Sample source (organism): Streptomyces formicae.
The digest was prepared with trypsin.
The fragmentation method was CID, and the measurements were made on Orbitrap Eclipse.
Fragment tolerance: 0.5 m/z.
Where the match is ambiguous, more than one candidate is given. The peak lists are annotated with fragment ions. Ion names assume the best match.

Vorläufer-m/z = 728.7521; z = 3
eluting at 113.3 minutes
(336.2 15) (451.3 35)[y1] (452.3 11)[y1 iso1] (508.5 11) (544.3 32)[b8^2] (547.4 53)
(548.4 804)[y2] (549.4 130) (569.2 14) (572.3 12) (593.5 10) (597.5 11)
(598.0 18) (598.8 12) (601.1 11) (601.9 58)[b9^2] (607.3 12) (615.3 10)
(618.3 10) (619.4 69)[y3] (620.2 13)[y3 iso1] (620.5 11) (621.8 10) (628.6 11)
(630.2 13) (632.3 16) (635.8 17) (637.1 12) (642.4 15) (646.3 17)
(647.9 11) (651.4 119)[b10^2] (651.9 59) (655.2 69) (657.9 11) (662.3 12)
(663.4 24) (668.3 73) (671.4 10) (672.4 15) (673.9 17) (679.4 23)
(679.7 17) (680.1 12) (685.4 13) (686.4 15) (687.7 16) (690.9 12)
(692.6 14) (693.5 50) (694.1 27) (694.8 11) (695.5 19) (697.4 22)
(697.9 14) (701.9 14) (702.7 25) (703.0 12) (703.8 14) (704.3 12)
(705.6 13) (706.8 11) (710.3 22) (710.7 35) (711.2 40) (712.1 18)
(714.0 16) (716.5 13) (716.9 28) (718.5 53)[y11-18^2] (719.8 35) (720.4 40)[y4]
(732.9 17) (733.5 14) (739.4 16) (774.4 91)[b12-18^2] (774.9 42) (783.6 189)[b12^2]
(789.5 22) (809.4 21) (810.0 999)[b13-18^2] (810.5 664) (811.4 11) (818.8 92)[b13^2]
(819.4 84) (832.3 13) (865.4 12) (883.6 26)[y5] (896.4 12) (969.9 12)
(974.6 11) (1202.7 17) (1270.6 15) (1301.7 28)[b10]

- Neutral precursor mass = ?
  In daltons, 2183.234, from (m/z − 1.00728) × 3.

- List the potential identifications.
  {"(+304.21)-VVEVGGEIDVYTAPK(+304.21)": "99%"}

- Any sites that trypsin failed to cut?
  Zero missed sites.

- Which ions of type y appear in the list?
  y1, y2, y3, y4 and y5.